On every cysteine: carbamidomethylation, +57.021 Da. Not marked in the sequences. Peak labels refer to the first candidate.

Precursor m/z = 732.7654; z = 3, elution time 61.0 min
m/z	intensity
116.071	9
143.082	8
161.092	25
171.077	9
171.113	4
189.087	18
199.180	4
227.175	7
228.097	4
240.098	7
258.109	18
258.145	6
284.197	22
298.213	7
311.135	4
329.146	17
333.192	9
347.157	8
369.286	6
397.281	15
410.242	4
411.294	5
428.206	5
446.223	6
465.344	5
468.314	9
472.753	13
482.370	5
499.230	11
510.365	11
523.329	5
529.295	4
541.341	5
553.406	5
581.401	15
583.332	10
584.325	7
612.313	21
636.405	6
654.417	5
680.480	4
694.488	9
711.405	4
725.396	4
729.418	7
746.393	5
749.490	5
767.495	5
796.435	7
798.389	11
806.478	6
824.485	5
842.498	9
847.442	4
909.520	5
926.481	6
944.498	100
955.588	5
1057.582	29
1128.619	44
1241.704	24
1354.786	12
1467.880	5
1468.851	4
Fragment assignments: 161.092 a(2)+, 171.077 b(2)-H2O+, 171.113 int. AV, 189.087 b(2)+, 199.180 int. LL-CO, 227.175 int. LL, 258.109 b(3)-H2O+, 258.145 int. SAV, 284.197 int. AVL, 298.213 int. LLA, 329.146 b(4)-H2O+, 333.192 y(2)+, 347.157 b(4)+, 397.281 int. LGLL, 411.294 int. LLLA, 446.223 b(5)+, 472.753 y(7)++, 499.230 int. PTYH, 529.295 y(8)++, 583.332 y(4)+, 612.313 int. PTYHL, 711.405 b(8)-H2O+, 729.418 b(8)+, 746.393 y(5)+, 798.389 int. PTYHLW, 824.485 b(9)-H2O+, 842.498 b(9)+, 847.442 y(6)+, 926.481 y(7)-H2O+, 944.498 y(7)+, 955.588 b(10)+, 1057.582 y(8)+, 1128.619 y(9)+, 1241.704 y(10)+, 1354.786 y(11)+, 1467.880 y(12)+
Proposed peptides:
* TSSAVLGLLLLALPTYHLWK, 0.99
Modified residues: none
Elemental formula: C106H170N24O26
Calculated mass: 2195.2718 Da
Error: +1.2 ppm
Intensity explained: 74%
Bond coverage: 13 of 19
Source protein: Mucosal addressin cell adhesion molecule 1 (MADCAM1, Q13477)
Residues: 324-343
Protein's organism: Homo sapiens
Observed mass: 2195.274 Da

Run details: The sample comes from Homo sapiens. Spectra were acquired by HCD fragmentation.